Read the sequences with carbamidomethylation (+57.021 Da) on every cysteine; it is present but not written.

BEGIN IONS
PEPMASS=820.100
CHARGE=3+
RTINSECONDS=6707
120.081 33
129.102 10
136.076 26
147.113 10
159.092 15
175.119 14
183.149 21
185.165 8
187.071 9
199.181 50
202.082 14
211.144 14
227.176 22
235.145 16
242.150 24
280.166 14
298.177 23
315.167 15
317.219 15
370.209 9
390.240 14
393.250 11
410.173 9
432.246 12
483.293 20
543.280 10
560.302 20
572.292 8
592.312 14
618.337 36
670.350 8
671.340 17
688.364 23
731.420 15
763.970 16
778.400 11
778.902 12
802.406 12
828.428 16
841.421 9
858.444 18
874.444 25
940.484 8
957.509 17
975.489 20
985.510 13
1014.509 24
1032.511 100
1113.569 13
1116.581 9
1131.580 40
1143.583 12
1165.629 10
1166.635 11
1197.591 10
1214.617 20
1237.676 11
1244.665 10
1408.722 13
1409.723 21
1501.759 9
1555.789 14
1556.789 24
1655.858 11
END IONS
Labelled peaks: y1 at 147.113, y3 at 317.219, y4 at 432.246, y5 at 560.302, y6 at 688.364, y7 at 874.444, y8 at 975.489, y9 at 1032.511, y10 at 1131.580, y11 at 1244.665, y14 at 1501.759, b2 at 242.150, b4 at 370.209, b5 at 483.293, b8 at 858.444, b9 at 957.509, b11 at 1143.583, b12 at 1214.617, y1-18 at 129.102, y5-17 at 543.280, y6-18 at 670.350, y6-17 at 671.340, y9-18 at 1014.509, y10-18 at 1113.569, b8-17 at 841.421, b9-17 at 940.484, b12-17 at 1197.591, int GE at 187.071, imm F at 120.081, imm W at 159.092
What it could be:
1. LQAGIFNNVGEALVGTWQQDGLK	firm
Mods: none; Molecular formula: C110H172N30O34; Matched intensity: 51%; Cleavages seen: 16 of 22; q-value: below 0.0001; From protein: EF-hand domain-containing protein (KIW84_065015, A0A9D4WFK9); Observed mass: 2457.278 Da

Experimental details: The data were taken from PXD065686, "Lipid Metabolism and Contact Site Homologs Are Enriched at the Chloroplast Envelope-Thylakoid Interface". This one is from Lathyrus oleraceus. Sample conditions: material: chloroplast membrane fraction; extract: sucrose gradient membrane fraction, in-gel tryptic digest. The digest was prepared with trypsin. The instrument in this experiment was Orbitrap Eclipse.